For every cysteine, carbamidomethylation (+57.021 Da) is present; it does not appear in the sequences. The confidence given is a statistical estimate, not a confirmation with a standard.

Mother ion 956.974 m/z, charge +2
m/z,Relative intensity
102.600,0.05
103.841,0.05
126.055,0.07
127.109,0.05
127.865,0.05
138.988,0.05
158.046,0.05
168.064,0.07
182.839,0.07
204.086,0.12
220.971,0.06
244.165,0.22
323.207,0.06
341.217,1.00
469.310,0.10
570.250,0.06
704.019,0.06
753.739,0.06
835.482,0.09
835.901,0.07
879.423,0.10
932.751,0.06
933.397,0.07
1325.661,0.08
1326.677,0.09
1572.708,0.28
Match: VGSGESASGEAFHVEKPPK (confidence 0.60)
Neutral mass: 1911.933 Da
Assignments:
341.217 y3
1572.708 b16
244.165 y2
469.310 y4
1325.661 y12
323.207 y3-H2O
570.250 b7-H2O

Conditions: Organism(s): Equus caballus. The study compares the protein composition and the site-specific N-glycosylation of four commercial pregnant mare serum gonadotropin (equine chorionic gonadotropin) products by proteomics. Each product is one run, analysed for protein identification and glycopeptides. Enzymatic digestion was performed using trypsin. What were the spectra measured on? Q Exactive.